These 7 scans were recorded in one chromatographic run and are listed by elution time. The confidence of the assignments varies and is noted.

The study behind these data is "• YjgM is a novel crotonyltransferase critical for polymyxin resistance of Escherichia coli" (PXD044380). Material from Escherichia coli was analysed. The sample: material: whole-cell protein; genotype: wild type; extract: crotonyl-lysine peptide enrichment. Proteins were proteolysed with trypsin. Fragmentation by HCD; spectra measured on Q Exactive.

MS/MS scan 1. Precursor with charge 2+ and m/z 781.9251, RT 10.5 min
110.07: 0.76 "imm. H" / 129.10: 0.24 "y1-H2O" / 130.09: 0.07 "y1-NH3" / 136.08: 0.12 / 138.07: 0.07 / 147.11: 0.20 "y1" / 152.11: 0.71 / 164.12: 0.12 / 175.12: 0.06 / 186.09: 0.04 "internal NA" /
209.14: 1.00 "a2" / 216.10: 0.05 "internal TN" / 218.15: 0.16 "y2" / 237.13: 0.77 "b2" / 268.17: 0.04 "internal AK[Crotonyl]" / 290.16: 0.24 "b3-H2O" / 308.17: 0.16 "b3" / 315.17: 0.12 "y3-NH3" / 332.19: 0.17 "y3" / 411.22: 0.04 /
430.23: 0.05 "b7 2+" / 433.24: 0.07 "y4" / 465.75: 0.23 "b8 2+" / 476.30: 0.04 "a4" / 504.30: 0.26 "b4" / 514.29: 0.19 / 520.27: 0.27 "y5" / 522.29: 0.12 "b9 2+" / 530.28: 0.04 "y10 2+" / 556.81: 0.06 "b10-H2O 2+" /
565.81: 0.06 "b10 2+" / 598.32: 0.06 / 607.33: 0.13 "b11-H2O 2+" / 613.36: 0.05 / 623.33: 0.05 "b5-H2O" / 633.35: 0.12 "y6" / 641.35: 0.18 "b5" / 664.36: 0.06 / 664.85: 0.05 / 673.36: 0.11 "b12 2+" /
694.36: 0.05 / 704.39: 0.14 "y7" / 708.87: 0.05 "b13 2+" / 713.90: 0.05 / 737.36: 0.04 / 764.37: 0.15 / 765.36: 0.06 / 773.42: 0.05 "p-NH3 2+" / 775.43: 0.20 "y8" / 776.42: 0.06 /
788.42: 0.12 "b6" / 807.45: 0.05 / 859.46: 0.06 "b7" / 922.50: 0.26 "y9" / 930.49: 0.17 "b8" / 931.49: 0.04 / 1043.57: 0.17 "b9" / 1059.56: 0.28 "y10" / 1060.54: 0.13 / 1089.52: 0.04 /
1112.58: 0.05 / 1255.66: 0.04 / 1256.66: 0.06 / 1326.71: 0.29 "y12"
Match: HVAK[Crotonyl]HFAALSTNAK
ID confidence: 99%
Protein: Glucose-6-phosphate isomerase (pgi, P0A6T2)
Stretches of unproven order: H1-V2

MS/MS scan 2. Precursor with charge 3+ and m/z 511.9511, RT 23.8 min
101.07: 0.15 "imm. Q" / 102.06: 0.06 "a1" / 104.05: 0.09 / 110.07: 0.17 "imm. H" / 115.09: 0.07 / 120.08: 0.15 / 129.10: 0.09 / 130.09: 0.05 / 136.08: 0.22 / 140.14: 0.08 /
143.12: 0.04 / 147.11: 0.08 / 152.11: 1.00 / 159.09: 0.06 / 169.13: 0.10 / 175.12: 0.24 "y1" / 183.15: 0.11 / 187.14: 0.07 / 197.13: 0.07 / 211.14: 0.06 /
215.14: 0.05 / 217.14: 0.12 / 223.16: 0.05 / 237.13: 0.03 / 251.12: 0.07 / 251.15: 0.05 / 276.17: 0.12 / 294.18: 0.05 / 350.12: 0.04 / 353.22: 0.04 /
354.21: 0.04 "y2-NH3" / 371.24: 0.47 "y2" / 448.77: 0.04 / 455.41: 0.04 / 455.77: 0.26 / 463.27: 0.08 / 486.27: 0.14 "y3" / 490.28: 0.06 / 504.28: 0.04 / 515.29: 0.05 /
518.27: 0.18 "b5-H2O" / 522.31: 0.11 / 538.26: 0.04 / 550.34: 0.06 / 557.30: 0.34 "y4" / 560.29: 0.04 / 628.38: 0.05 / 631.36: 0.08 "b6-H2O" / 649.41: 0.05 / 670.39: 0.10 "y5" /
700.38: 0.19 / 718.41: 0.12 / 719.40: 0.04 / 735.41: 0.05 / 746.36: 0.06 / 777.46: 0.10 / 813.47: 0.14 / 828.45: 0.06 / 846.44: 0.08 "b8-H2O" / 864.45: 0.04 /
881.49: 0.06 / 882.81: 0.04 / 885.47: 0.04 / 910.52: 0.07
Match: EGLVHISQIADK[Crotonyl]R
ID confidence: 99%
Protein: Polyribonucleotide nucleotidyltransferase (pnp, Q8X9M3)
Stretches of unproven order: E1-Q8

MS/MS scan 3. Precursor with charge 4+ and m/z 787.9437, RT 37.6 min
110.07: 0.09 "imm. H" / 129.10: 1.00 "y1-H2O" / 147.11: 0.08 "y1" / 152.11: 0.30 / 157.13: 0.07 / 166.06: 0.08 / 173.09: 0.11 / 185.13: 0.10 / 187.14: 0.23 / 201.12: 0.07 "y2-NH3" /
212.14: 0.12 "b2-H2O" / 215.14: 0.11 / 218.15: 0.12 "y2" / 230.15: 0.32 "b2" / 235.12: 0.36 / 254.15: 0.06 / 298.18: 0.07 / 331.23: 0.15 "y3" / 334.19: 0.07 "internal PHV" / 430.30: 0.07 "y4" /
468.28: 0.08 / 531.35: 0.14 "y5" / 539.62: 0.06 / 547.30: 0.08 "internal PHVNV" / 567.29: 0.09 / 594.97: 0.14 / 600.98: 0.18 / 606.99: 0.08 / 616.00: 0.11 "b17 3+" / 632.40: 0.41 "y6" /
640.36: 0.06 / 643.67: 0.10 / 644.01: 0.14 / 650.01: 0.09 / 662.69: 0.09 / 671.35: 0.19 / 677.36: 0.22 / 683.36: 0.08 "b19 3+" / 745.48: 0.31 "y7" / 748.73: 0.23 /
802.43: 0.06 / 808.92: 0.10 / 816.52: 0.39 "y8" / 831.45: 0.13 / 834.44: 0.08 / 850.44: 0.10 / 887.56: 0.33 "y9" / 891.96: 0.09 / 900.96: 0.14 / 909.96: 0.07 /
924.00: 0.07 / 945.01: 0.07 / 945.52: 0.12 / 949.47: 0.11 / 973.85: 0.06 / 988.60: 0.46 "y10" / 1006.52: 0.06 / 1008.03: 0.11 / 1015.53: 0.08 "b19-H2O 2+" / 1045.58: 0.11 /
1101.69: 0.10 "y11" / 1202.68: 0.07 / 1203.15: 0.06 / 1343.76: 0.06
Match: TKPHVNVGTIGHVDHGK[Crotonyl]TTLTAAITTVLAK
ID confidence: 70%
Next best: TK[Crotonyl]PHVNVGTIGHVDHGKTTLTAAITTVLAK, probability 15%
The peaks do not settle the modification site.
Protein: Elongation factor Tu (tufA, P0A6N3)

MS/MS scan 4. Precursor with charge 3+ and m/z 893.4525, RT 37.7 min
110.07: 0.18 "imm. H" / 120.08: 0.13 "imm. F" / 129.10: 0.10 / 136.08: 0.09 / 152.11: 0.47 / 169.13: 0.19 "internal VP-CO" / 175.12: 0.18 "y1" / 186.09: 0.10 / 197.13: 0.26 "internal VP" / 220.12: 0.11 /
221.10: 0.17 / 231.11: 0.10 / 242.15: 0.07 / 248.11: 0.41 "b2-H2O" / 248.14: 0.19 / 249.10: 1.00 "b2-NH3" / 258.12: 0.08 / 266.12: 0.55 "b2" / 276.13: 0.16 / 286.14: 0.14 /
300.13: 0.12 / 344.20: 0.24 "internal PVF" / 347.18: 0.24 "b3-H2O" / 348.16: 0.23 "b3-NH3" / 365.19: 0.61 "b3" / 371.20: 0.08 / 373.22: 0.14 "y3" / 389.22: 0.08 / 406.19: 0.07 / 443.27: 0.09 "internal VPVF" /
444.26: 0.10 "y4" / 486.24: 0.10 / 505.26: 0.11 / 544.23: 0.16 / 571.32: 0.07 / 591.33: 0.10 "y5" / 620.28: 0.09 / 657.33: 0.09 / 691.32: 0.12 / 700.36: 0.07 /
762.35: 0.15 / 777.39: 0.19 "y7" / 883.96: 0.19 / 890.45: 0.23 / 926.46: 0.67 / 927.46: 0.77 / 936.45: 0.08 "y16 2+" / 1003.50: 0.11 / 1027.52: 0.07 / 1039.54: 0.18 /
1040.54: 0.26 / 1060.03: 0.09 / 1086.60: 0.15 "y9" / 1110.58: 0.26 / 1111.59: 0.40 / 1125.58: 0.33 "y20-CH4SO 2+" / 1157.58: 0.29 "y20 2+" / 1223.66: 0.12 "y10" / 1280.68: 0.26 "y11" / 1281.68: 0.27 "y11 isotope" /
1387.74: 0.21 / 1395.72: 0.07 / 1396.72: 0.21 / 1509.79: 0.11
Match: QHVPVFVTDEM[Oxidation]VGHK[Crotonyl]LGEFAPTR
ID confidence: 99%
Protein: Small ribosomal subunit protein uS19 (rpsS, P0A7U5)
Stretches of unproven order: Q1-H2, P4-V7, T8-V12, K15-L16, G17-E18, P21-T22

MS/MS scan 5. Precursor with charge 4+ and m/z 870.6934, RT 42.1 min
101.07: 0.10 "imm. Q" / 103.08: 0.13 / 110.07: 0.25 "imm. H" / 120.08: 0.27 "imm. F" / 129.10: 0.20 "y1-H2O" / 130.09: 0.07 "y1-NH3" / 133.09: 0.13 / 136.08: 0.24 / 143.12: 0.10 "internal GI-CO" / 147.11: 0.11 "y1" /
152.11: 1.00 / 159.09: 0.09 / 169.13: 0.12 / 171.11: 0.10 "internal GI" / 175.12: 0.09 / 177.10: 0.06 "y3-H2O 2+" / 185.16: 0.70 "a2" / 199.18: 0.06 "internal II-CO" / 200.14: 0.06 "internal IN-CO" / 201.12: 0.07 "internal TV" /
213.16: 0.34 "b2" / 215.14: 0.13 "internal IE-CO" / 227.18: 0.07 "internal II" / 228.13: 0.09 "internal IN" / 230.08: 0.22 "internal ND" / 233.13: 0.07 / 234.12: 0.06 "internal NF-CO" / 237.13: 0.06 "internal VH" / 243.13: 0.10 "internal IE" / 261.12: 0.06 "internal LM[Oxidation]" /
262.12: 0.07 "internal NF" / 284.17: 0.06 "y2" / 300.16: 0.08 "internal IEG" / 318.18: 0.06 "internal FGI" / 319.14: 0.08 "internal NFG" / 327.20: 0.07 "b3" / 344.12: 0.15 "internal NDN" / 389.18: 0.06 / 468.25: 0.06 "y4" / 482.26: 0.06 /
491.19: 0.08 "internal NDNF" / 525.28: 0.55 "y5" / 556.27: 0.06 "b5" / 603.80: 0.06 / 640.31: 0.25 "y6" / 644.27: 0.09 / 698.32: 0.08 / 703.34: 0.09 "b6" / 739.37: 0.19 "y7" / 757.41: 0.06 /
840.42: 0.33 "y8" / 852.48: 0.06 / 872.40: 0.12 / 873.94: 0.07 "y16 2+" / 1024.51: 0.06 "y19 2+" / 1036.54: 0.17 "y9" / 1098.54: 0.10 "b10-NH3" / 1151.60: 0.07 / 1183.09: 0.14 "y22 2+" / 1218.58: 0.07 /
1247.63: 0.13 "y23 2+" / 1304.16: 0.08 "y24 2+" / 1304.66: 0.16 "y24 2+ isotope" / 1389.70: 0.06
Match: VINDNFGIIEGLM[Oxidation]TTVHATTATQK[Crotonyl]TVDGPSHK
ID confidence: 99%
Protein: Glyceraldehyde-3-phosphate dehydrogenase A (gapA, P0A9B4)
Stretches of unproven order: V1-I2, D4-N5, G7-I8, G11-M13, T14-V16, H17-Q23, P29-S30

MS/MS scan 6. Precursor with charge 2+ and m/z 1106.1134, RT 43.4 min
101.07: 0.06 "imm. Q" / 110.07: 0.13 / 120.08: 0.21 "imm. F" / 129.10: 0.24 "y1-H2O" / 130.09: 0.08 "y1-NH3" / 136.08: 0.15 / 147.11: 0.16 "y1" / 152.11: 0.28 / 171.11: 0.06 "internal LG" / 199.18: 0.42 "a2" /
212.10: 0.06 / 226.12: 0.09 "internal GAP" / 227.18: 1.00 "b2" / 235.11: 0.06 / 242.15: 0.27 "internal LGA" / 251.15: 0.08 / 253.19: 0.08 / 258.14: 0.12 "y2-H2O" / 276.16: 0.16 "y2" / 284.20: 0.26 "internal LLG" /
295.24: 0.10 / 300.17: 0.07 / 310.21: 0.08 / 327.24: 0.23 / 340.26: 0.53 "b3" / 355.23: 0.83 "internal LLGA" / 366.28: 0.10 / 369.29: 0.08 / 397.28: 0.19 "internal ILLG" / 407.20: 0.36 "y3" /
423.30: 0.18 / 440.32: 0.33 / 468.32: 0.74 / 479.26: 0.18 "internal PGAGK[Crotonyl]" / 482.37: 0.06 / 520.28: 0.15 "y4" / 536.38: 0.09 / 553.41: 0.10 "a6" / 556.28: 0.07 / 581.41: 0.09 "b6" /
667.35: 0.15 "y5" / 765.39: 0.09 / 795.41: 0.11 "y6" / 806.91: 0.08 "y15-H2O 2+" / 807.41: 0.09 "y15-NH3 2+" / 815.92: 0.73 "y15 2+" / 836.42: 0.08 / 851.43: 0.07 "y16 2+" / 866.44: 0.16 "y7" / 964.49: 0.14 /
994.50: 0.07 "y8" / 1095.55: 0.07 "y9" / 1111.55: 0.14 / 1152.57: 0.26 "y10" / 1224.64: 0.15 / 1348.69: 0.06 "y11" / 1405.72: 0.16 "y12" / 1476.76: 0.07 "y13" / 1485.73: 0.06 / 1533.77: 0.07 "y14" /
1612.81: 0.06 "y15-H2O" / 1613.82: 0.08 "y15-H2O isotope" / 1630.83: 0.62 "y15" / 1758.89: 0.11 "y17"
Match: IILLGAPGAGK[Crotonyl]GTQAQFIMEK
ID confidence: 99%
Protein: Adenylate kinase (adk, P69442)
Stretches of unproven order: none

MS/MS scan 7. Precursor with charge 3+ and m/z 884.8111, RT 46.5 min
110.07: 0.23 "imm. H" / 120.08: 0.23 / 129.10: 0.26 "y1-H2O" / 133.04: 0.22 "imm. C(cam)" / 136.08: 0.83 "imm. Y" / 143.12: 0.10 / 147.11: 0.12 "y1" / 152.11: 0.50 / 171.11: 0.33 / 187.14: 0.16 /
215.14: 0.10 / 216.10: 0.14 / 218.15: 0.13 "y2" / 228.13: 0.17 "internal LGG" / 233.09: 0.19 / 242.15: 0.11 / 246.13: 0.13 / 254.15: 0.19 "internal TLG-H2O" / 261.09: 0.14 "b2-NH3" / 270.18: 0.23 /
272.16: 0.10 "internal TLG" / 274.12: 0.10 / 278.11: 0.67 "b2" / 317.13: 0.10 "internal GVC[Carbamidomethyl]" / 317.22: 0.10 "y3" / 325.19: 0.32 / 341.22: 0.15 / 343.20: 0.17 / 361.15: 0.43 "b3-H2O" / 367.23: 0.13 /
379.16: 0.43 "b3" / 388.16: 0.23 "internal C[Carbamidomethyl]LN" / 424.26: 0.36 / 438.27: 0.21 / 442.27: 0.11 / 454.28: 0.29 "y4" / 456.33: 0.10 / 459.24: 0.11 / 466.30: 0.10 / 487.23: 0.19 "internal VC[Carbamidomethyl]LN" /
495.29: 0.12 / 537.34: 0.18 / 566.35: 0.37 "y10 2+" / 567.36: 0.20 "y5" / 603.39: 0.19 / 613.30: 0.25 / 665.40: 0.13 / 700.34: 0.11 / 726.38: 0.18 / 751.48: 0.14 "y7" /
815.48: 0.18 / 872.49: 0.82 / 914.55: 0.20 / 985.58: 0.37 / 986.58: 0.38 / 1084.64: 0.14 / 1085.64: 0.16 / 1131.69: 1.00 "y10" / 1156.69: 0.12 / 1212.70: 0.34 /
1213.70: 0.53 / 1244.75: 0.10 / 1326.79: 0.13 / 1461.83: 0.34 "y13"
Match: YNTLGGVC[Carbamidomethyl]LNVGC[Carbamidomethyl]IPSK[Crotonyl]ALLHVAK
ID confidence: 90%
Protein: Dihydrolipoyl dehydrogenase (lpdA, P0A9P2)
Stretches of unproven order: Y1-N2, L4-V11, G12-I14, P15-K17, A18-L19